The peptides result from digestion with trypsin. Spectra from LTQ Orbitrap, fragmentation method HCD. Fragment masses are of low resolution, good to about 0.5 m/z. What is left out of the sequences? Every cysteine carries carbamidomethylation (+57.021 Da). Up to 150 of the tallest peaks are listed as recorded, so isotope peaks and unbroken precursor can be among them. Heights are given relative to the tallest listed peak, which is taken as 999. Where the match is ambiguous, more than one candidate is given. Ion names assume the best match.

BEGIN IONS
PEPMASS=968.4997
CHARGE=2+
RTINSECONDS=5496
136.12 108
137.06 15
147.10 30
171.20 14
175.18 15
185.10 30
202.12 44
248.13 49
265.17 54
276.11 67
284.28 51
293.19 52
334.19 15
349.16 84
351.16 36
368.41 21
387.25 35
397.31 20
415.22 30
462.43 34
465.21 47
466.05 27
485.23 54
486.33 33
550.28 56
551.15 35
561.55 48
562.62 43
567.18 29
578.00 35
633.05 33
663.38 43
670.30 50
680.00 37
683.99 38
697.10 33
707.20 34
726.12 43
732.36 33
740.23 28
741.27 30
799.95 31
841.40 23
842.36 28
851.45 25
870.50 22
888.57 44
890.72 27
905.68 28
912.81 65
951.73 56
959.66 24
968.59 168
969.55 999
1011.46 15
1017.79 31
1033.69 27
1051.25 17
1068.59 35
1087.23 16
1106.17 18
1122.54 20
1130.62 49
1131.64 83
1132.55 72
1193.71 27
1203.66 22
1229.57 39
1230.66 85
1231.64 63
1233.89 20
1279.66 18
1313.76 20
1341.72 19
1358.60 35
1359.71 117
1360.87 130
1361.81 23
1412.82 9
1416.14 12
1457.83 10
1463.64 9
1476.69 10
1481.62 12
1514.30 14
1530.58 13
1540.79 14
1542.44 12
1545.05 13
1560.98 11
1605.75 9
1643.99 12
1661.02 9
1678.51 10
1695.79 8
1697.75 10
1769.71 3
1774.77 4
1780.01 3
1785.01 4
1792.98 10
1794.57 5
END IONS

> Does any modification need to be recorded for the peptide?
No.

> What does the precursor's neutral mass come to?
The value is 1934.985 Da, the product of (m/z − 1.00728) and 2.

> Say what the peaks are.
y1 at 147.10; y2 at 248.13; y3 at 349.16; y4 at 462.43; y5 at 561.55; y8 at 888.57; y10 at 1130.62; y12++ at 680.00; y15 at 1643.99; b2 at 293.19; b4 at 465.21; b6 at 707.20; y12-NH3 at 1341.72; b12-NH3 at 1358.60; b13-NH3 at 1457.83; a2 at 265.17; a5 at 550.28; precursor-H2O++ at 959.66

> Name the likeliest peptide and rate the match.
YEDGIEVNQDIVVITTK
Posterior probability: 99%

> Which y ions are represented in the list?
y1, y2, y3, y4, y5, y8, y10, y12 and y15.

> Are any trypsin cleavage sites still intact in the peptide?
The peptide contains none.

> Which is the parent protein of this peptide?
H/ACA ribonucleoprotein complex subunit DKC1 (dkc1, F1Q749), residues 318 to 334.